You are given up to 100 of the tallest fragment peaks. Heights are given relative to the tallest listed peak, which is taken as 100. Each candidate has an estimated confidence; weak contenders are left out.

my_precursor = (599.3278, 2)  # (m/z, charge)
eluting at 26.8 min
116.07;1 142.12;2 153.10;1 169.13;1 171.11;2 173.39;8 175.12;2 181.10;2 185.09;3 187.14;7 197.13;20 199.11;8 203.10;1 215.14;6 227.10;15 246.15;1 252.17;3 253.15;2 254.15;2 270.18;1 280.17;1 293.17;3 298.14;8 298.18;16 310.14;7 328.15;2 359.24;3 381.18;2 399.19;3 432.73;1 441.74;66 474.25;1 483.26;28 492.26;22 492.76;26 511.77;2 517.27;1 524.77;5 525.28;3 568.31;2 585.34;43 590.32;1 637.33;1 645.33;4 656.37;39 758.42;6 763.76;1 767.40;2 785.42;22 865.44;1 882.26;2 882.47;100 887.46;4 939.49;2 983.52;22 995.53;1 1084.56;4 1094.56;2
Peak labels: 175.12 -> y1 | 246.15 -> y2 | 359.24 -> y3 | 585.34 -> y5 | 293.17 -> y5++ | 656.37 -> y6 | 785.42 -> y7 | 882.47 -> y8 | 441.74 -> y8++ | 983.52 -> y9 | 492.26 -> y9++ | 1084.56 -> y10 | 215.14 -> b2 | 568.31 -> y5-NH3 | 767.40 -> y7-H2O | 865.44 -> y8-NH3 | 432.73 -> y8-H2O++ | 483.26 -> y9-H2O++ | 197.13 -> b2-H2O | 298.18 -> b3-H2O | 187.14 -> a2 | 590.32 -> prec-H2O++ | 171.11 -> int(TP-CO) | 181.10 -> int(TP-H2O) | 185.09 -> int(TT-H2O) | 199.11 -> int(TP) | 203.10 -> int(TT) | 227.10 -> int(PE) | 298.14 -> int(PEA) | 310.14 -> int(TPE-H2O) | 328.15 -> int(TPE) | 399.19 -> int(TPEA) | 492.76 -> y9++ 13C
Putative peptide: LTTPEAPEIAR - 0.99
Molecular formula: C52H88N14O18; Calculated mass: 1196.6401 Da; Error: +0.8 ppm; Share of listed intensity explained: 89%; Bonds covered: 9 of 10; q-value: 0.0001; From protein: UDP-N-acetylmuramoyl-L-alanyl-D-glutamate--2,6-diaminopimelate ligase (murE2, A0A0D8FTN9); Residues: 143-153; Species: Ferrimicrobium acidiphilum; Precursor neutral mass: 1196.641 Da

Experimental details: The sample material stems from Ferrimicrobium acidiphilum DSM 19497. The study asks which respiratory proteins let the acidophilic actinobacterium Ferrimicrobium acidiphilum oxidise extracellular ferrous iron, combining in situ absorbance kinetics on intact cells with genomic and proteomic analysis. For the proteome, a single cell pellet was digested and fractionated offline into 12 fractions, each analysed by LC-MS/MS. The sample: run type: fraction series; strain: DSM 19497; material: cells; fraction: basic reverse phase fraction 06. For digestion, trypsin was used. Acquisition details: instrument Orbitrap Fusion, fragmentation HCD.